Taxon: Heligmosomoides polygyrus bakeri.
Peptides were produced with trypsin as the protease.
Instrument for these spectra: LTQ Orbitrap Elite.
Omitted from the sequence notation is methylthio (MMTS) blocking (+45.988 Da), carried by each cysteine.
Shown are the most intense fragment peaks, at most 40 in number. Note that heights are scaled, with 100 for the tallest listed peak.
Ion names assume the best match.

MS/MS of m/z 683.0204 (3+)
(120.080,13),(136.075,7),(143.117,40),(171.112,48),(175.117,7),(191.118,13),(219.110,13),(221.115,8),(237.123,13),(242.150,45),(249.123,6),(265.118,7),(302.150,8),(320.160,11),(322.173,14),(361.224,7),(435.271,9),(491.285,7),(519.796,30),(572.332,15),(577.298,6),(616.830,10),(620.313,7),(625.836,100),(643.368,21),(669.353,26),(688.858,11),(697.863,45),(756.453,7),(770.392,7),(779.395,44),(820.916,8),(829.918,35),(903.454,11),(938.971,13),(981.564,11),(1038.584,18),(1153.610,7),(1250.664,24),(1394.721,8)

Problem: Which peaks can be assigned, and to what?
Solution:
  175.117 y1
  435.271 y3
  572.332 y4
  643.368 y5
  756.453 y6
  981.564 y8
  491.285 y8(2+)
  1038.584 y9
  519.796 y9(2+)
  1153.610 y10
  1250.664 y11
  625.836 y11(2+)
  669.353 y12(2+)
  1394.721 y13
  697.863 y13(2+)
  779.395 y14(2+)
  829.918 y15(2+)
  903.454 y16(2+)
  938.971 y17(2+)
  171.112 b2
  242.150 b3
  616.830 y11-H2O(2+)
  688.858 y13-H2O(2+)
  770.392 y14-H2O(2+)
  820.916 y15-H2O(2+)
  143.117 a2
  237.123 internal TY-CO
  249.123 internal FT
  265.118 internal TY
  302.150 internal AFT-H2O
  320.160 internal AFT
  120.080 imm. F
  136.075 imm. Y

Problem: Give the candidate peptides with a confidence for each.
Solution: AVAFTYGSPDGPQIAHLFR
Assignment confidence: 0.99

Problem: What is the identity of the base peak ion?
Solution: At m/z 625.836: y11(2+), corresponding to the last 11 residues (PDGPQIAHLFR), charge 2+.